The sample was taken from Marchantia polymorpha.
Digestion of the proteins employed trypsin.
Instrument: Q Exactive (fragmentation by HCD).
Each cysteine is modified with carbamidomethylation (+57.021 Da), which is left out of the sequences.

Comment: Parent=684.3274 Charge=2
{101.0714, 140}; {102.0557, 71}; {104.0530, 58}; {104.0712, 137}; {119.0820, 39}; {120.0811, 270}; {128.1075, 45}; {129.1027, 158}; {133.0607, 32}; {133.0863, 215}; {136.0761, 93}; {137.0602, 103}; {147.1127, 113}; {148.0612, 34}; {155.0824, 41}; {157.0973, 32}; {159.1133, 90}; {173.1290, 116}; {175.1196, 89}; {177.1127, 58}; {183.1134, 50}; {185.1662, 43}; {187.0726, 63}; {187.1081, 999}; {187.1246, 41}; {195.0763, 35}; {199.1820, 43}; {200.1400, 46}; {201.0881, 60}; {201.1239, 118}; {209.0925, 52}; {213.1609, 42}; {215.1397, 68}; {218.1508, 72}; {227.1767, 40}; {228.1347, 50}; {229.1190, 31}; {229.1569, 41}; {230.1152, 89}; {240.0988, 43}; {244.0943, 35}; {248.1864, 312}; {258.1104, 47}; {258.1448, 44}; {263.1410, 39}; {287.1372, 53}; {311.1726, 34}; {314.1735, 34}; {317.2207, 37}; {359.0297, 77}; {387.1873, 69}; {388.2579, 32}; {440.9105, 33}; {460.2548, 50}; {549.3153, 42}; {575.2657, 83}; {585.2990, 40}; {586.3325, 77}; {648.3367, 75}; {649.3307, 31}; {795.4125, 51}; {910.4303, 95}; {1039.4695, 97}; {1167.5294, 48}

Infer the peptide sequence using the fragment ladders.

The precursor, m/z 684.3274 with charge state 2+, has neutral mass 1366.640 Da.

y-ion ladder, read starting at the C-terminus, from H2O plus a proton (19.018):
y1 147.1127: +128.0949 = K
y2 218.1508: +71.0381 = A
y3 317.2207: +99.0699 = V
y4 388.2579: +71.0372 = A
y6 648.3367: +260.0788 = perhaps E + M (order unknown)
y7 795.4125: +147.0758 = F
y8 910.4303: +115.0178 = D
y9 1039.4695: +129.0392 = E
y10 1167.5294: +128.0599 = Q
Interval from the last y ion to the full peptide (MH+): 200.12 = perhaps L/I + S, or T + V (order unknown)

Partial sequence: <200.12>QEDF<260.0788>AVAK.

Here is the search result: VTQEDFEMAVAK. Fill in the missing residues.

Gap 200.12 -> VT (200.116)
Gap 260.0788 -> EM (260.083)
Calculated mass 1366.644 Da; observed 1366.640 Da.

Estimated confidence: 99%
What each peak is:
ion	m/z
imm(Q)	101.07
imm(E)	102.06
imm(M)	104.05
imm(F)	120.08
y1-18	129.10
y1	147.11
a2	173.13
b2-18	183.11
y2-18	200.14
b2	201.12
y2	218.15
b3-18	311.17
y3	317.22
y4	388.26
y10-18^2	575.27
y6	648.34
y7	795.41
y8	910.43
y9	1039.47
y10	1167.53